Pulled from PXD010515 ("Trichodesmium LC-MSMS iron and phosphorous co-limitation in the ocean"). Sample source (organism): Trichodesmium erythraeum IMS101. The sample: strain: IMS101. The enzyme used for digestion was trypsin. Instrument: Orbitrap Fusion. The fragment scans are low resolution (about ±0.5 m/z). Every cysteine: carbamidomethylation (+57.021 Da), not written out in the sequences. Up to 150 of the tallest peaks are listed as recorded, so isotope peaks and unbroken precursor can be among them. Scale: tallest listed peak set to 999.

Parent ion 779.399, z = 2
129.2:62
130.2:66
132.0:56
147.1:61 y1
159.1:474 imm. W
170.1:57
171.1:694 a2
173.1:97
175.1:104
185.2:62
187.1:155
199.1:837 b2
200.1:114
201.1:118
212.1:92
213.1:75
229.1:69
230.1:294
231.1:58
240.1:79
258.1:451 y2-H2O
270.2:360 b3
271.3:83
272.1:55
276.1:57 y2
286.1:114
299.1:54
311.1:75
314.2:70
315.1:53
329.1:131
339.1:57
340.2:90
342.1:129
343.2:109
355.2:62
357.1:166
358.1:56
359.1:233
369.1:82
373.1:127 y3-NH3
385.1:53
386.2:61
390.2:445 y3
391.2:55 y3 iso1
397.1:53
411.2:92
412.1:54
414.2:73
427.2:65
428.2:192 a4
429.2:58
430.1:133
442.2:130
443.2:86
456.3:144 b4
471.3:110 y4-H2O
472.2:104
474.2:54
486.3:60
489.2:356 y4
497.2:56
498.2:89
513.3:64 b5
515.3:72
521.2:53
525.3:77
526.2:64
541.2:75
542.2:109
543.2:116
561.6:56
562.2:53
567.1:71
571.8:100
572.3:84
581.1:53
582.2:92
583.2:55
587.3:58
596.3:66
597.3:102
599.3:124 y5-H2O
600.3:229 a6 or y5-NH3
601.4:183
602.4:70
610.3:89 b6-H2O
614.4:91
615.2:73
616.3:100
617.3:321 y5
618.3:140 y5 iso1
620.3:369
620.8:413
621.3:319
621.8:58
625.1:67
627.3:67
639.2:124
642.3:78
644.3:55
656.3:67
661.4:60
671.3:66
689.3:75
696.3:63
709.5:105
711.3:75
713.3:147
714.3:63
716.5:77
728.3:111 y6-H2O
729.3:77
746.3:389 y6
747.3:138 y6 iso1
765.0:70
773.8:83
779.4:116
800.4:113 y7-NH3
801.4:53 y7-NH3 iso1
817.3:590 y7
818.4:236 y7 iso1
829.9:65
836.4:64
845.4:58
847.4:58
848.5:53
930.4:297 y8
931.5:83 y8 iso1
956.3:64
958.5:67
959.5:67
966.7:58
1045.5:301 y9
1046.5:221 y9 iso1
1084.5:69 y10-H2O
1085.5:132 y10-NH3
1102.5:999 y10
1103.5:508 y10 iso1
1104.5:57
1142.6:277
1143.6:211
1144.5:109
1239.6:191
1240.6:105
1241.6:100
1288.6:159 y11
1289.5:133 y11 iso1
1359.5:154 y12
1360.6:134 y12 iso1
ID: VVAWGDLAEQVNEK
Assignment confidence: 0.99
Could also be: n/a
Calculated mass: 1556.7835 Da
Share of listed intensity explained: 49%
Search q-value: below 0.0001
From protein: Single-strand binding protein/Primosomal replication protein n (Tery_3185, Q10ZL4)
Protein's organism: Trichodesmium erythraeum
Order not fixed by the main ion series: none